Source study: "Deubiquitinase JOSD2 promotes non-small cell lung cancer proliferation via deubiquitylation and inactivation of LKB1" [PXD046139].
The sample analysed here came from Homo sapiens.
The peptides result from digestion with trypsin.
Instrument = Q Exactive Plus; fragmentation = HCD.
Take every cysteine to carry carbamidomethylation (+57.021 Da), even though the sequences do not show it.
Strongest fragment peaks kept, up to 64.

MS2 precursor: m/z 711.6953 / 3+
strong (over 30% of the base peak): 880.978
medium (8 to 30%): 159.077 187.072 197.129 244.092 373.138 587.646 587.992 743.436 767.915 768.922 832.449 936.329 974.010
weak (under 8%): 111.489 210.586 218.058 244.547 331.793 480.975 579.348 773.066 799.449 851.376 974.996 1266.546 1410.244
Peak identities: y13^2 at 832.449, y14^2 at 880.978, y16^2 at 974.010, b2 at 187.072, b3 at 244.092, b4 at 373.138, a2 at 159.077, PV internal at 197.129
Sequence: N(+0.98)AGEPENTYILRPVFQQR
Est. probability: 0.90
Protein: Dynein light chain Tctex-type protein 2B (DYNLT2B, Q8WW35)
Protein's organism: Homo sapiens
Order not fixed by the main ion series: N1-A2, E6-R18